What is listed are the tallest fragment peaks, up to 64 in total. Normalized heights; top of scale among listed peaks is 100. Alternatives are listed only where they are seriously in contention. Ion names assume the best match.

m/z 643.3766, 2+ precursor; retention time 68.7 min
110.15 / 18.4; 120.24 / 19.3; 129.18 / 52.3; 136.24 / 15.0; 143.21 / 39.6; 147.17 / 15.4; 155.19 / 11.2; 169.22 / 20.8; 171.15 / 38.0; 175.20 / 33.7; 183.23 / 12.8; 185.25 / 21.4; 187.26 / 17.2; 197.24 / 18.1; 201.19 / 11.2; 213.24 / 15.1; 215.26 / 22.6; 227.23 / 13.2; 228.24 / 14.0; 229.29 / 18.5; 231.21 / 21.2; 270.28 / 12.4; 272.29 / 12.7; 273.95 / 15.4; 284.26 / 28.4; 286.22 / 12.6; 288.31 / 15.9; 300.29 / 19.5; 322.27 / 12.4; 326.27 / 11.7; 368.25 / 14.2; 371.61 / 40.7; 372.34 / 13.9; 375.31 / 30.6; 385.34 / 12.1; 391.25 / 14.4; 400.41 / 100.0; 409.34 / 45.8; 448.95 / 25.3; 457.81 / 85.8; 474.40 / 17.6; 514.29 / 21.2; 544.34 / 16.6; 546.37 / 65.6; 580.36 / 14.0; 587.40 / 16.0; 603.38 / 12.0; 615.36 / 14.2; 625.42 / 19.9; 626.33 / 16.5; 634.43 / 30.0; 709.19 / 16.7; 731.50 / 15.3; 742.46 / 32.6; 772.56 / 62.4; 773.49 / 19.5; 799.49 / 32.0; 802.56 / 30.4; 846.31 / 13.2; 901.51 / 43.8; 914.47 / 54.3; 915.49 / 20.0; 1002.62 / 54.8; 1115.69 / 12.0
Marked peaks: 175.20 y1 +R, 288.31 y2 +I, 375.31 y3 +S, 474.40 y4 +V, 587.40 y5 +L, 772.56 y7 +GQ, 901.51 y8 +E, 1002.62 y9 +T, 1115.69 y10 +L, 171.15 b2 +GI, 284.26 b3 +L, 385.34 b4 +T, 514.29 b5 +E, 270.28 y2-H2O, 143.21 a2, 634.43 p-H2O^2+, 773.49 y7 M+1
Matches:
1) GILTEGQLVSIR, 0.99
Modifications: none; Molecular formula: C56H100N16O18; Error: -1.2 ppm; Residues the ladder does not order: G1-I2, G6-Q7

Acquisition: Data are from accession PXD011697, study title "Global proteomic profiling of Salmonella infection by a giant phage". Sampled organism(s): Salmonella phage SPN3US. Conditions of this sample: material: cells; medium: M9CA medium with glucose. Cleaved with trypsin. Source instrument: Orbitrap Fusion Lumos. Fragments were measured at unit resolution, so match them within 0.5 m/z.